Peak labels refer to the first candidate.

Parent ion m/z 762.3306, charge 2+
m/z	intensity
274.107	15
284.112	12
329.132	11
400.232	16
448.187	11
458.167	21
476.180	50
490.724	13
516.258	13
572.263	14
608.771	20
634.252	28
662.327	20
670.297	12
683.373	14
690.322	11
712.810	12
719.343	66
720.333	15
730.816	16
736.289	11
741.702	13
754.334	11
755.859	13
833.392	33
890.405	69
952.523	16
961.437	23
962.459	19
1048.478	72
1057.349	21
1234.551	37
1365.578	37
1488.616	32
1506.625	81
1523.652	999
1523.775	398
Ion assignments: b4-H2O 329.13, y4 400.23, a5 448.19, b5-H2O 458.17, b5 476.18, y13-H2O++ 608.77, b7 634.25, y6 662.33, y7 719.34, y8 833.39, y9 890.41, y10 961.44, y11 1048.48, y13 1234.55, y14 1365.58, parent 1523.65
Candidates, best first: {"TGMGESAGNGFDGPAR": "very strong, 99%"}
Modifications: none
Chemical formula: C61H94N20O24S
Monoisotopic mass: 1522.6471 Da
Precursor error: -0.3 ppm
Share of listed intensity explained: 66%
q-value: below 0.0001
Residues the ladder does not order: T1-G2, G4-E5, F11-D12, G13-R16

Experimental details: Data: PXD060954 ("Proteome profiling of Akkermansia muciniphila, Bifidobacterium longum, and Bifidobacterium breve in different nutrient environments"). The analysed material came from Akkermansia muciniphila ATCC BAA-835. Sample conditions: strain: ATCC BAA-835; treatment: monoculture; medium: BHI base medium; material: cell pellet; time: 24 h. Digestion: trypsin. Mass spectrometer: timsTOF Pro.